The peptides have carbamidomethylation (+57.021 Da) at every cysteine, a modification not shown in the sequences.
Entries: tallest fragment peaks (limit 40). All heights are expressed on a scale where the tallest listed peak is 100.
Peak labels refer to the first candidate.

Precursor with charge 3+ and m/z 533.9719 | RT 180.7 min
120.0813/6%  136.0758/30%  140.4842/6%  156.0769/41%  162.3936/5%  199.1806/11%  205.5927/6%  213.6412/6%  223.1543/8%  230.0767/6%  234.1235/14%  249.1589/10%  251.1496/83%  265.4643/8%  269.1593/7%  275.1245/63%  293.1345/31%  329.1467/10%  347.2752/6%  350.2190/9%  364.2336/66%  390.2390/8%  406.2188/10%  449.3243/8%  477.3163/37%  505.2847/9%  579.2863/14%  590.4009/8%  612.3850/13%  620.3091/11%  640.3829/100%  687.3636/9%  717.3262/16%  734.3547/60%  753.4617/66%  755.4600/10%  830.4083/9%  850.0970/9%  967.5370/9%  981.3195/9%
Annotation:
- 136.0758: imm(Y)
- 156.0769: y1+
- 223.1543: a2+
- 230.0767: internal-ND
- 251.1496: b2+
- 275.1245: y2-H2O+
- 293.1345: y2+
- 329.1467: internal-NDV
- 350.2190: internal-VLH
- 364.2336: b3+
- 390.2390: internal-LIY
- 406.2188: y3+
- 449.3243: a4+
- 477.3163: b4+
- 505.2847: y4+
- 612.3850: a5+
- 620.3091: y5+
- 640.3829: b5+
- 717.3262: y6-NH3+
- 734.3547: y6+
- 753.4617: b6+
- 830.4083: y7-NH3+
Peptide matches:
#1 LHLIYLINDVLHH 99%
Modified residues: none | Elemental formula: C76H118N20O18 | Theoretical neutral mass: 1598.8933 Da | Precursor mass error: +0.4 ppm | Share of listed intensity explained: 82% | Cleavages seen: 11 of 12 | Protein: Calcium homeostasis endoplasmic reticulum protein (CHERP, Q8IWX8) | Residues: 212-224 | Protein's organism: Homo sapiens | Measured neutral mass: 1598.894 Da | Residues whose order the peaks leave open: L1-H2

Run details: Sample source (organism): Homo sapiens. Sample details: strain: LoVo. Fragmentation was done with HCD.